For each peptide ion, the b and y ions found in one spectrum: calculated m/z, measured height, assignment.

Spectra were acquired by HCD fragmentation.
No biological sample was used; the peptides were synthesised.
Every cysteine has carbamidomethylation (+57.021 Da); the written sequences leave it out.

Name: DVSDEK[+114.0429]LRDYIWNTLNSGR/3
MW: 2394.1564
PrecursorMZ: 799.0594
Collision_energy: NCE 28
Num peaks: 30
175.12 5 y1
215.10 26 b2
302.13 7 b3
319.17 3 y3
417.16 3 b4
433.22 17 y4
474.24 10 y8(2+)
546.20 4 b5
546.30 18 y5
647.35 29 y6
668.31 11 b10(2+)
724.85 15 b11(2+)
747.88 11 y12(2+)
761.39 64 y7
788.34 3 b6
804.42 17 y13(2+)
817.89 6 b12(2+)
874.92 5 b13(2+)
925.49 13 y14(2+)
947.47 50 y8
981.98 3 b15(2+)
990.01 19 y15(2+)
1039.00 4 b16(2+)
1047.52 24 y16(2+)
1060.55 8 y9
1082.52 14 b17(2+)
1091.04 100 y17(2+)
1172.55 3 b9
1338.64 3 y11
1448.70 11 b11

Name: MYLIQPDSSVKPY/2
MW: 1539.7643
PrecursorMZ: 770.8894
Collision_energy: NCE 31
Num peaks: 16
182.08 3 y1
279.13 39 y2
295.11 100 b2
407.23 24 y3
408.20 86 b3
446.72 3 y8(2+)
506.30 2 y4
521.28 11 b4
593.33 2 y5
649.34 4 b5
680.36 7 y6
795.39 2 y7
892.44 51 y8
1020.50 9 y9
1133.58 10 y10
1246.67 5 y11

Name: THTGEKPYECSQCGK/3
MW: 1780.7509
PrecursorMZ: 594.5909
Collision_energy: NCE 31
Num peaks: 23
147.11 5 y1
204.13 13 y2
239.11 100 b2
340.16 10 b3
364.16 14 y3
397.18 2 b4
457.72 2 b8(2+)
492.22 2 y4
522.24 2 b9(2+)
526.23 6 b5
564.73 22 y9(2+)
579.26 11 y5
628.77 16 y10(2+)
645.77 3 b11(2+)
654.32 5 b6
693.29 2 y11(2+)
721.81 21 y12(2+)
739.29 24 y6
772.33 87 y13(2+)
840.86 2 y14(2+)
868.33 20 y7
1031.39 15 y8
1128.44 64 y9

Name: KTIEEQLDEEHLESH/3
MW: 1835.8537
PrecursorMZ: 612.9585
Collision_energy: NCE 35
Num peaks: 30
156.08 100 y1
230.15 15 b2
243.11 54 y2
311.65 27 y5(2+)
343.23 7 b3
372.15 23 y3
376.17 5 y6(2+)
440.69 5 y7(2+)
472.28 5 b4
485.24 30 y4
498.21 7 y8(2+)
554.75 4 y9(2+)
601.32 8 b5
618.78 3 y10(2+)
622.29 24 y5
676.82 5 b11(2+)
683.30 3 y11(2+)
729.38 8 b6
747.82 5 y12(2+)
751.34 8 y6
797.88 3 b13(2+)
804.36 3 y13(2+)
842.46 3 b7
854.89 3 y14(2+)
880.38 8 y7
957.49 5 b8
995.41 19 y8
1086.53 3 b9
1108.49 9 y9
1215.57 1 b10

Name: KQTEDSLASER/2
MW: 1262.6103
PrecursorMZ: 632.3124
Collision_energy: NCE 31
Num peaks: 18
175.12 14 y1
257.16 15 b2
304.16 2 y2
358.21 5 b3
391.19 9 y3
462.23 15 y4
487.25 3 b4
568.26 4 y10(2+)
575.31 7 y5
602.28 8 b5
662.35 28 y6
777.37 22 y7
802.39 3 b7
873.43 2 b8
906.42 25 y8
1007.46 100 y9
1089.51 2 b10
1135.52 42 y10

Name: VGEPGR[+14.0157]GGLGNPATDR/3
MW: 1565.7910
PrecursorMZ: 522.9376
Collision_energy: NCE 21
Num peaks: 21
157.10 10 b2
280.15 24 y5(2+)
286.14 17 b3
337.17 4 y6(2+)
391.19 2 y3
419.23 4 b9(2+)
422.22 2 y8(2+)
447.74 4 b10(2+)
462.23 2 y4
504.76 21 b11(2+)
559.28 28 y5
592.81 3 y12(2+)
641.34 100 y13(2+)
673.33 2 y6
696.85 2 b15(2+)
705.86 15 y14(2+)
730.35 3 y7
734.37 45 y15(2+)
837.46 3 b9
894.48 3 b10
1008.52 7 b11